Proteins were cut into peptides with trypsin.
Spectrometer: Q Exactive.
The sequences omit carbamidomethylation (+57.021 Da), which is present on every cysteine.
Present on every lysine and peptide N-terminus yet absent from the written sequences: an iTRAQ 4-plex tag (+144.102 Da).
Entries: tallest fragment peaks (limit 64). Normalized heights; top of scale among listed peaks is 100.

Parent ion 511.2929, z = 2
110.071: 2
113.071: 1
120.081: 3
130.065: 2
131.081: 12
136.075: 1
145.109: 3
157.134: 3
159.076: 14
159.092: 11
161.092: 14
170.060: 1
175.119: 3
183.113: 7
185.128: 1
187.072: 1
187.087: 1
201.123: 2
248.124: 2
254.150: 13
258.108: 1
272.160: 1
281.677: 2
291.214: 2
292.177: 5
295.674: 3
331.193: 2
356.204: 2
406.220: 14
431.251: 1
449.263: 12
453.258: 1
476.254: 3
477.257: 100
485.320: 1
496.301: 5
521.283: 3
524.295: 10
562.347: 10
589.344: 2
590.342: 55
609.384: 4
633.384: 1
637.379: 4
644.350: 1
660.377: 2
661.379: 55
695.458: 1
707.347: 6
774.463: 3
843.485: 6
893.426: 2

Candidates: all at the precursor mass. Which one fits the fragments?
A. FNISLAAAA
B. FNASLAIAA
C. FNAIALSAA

C.

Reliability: very strong
Ions assigned: y2 at 161.092; y3 at 248.124; b1 at 292.177; b2 at 406.220; b3 at 477.257; b4 at 590.342; b5 at 661.379; b6 at 774.463; b5-17 at 644.350; b7-18 at 843.485; a3 at 449.263; a4 at 562.347; a5 at 633.384; internal SA-28 at 131.081; internal AI-28 at 157.134; internal SA at 159.076; internal LS-18 at 183.113; internal AI at 185.128; internal LS at 201.123; internal ALS-18 at 254.150; internal ALS at 272.160; imm F at 120.081; cleaved tag at 145.109